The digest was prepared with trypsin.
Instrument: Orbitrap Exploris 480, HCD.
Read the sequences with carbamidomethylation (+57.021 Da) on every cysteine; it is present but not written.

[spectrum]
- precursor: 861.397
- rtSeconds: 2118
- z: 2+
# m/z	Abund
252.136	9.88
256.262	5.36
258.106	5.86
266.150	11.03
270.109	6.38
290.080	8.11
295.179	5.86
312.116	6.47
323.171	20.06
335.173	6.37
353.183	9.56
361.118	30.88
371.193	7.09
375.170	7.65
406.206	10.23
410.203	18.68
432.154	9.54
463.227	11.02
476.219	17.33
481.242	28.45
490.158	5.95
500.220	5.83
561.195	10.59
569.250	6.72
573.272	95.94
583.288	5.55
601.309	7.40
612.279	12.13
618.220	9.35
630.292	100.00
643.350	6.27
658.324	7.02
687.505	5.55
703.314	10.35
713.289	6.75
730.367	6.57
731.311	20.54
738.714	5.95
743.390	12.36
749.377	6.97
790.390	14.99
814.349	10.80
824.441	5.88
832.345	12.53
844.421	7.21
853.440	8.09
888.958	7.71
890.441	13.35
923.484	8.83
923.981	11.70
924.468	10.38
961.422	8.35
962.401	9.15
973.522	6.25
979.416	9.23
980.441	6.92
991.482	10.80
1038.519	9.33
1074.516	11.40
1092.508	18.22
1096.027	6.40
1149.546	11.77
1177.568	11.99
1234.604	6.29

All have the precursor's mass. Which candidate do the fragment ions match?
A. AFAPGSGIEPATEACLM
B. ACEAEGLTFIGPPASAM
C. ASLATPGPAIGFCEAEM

Option B: ACEAEGLTFIGPPASAM. b and y ions with a match: 0 for A, 15 for B and 0 for C.

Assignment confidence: 99%
Assignments:
| m/z | ion |
|---|---|
| 476.219 | y5 |
| 573.272 | y6 |
| 630.292 | y7 |
| 743.390 | y8 |
| 890.441 | y9 |
| 991.482 | y10 |
| 361.118 | b3 |
| 432.154 | b4 |
| 561.195 | b5 |
| 618.220 | b6 |
| 731.311 | b7 |
| 832.345 | b8 |
| 979.416 | b9 |
| 1092.508 | b10 |
| 1149.546 | b11 |
| 612.279 | y7-H2O |
| 713.289 | b7-H2O |
| 814.349 | b8-H2O |
| 961.422 | b9-H2O |
| 252.136 | int GPP |
| 258.106 | int AEG |
| 266.150 | int PPA |
| 290.080 | int CE |
| 323.171 | int GPPA |
| 353.183 | int PPAS |
| 371.193 | int AEGL |
| 490.158 | int CEAE |